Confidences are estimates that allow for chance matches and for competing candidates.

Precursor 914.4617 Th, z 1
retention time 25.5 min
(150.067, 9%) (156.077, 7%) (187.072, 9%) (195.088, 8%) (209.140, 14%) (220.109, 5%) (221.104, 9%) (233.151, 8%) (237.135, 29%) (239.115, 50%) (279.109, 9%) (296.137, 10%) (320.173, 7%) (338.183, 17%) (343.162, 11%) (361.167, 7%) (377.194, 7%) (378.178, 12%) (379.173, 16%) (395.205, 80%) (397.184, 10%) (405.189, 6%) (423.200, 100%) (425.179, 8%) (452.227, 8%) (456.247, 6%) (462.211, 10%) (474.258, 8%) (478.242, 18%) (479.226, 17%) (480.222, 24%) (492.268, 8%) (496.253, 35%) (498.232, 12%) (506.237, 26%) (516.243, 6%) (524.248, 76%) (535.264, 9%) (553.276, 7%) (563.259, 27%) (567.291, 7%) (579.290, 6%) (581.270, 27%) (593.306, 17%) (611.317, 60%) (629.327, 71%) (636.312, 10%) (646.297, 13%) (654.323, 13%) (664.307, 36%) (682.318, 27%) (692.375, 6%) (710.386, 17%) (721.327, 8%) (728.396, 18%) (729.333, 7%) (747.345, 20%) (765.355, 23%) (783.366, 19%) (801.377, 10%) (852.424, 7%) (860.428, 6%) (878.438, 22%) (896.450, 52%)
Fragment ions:
y2: 233.151
y5: 492.268
y6: 629.327
y7: 728.396
b2: 187.072
b4: 423.200
b5: 524.248
b6: 581.270
b7: 682.318
b8: 783.366
y5-H2O: 474.258
y6-H2O: 611.317
y7-H2O: 710.386
b4-H2O: 405.189
b5-H2O: 506.237
b6-H2O: 563.259
b7-H2O: 664.307
b8-H2O: 765.355
a4: 395.205
a5: 496.253
a6: 553.276
a7: 654.323
prec-H2O: 896.450
VH-CO internal: 209.140
HT-H2O internal: 221.104
VH internal: 237.135
HT internal: 239.115
HTG internal: 296.137
VHT-H2O internal: 320.173
VHT internal: 338.183
HTGT internal: 397.184
Call: GEVHTGTTI [very high]
PTMs: none; Molecular formula: C38H63N11O15; Theoretical neutral mass: 913.4505 Da; From protein: Proteasome subunit beta type-9 (PSMB9, P28065); Precursor neutral mass: 913.454 Da; Stretches of unproven order: G1-E2

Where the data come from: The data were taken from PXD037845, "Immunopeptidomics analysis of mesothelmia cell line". The specimen is from Homo sapiens. These are peptides measured without any protease digest. Run on Orbitrap Fusion.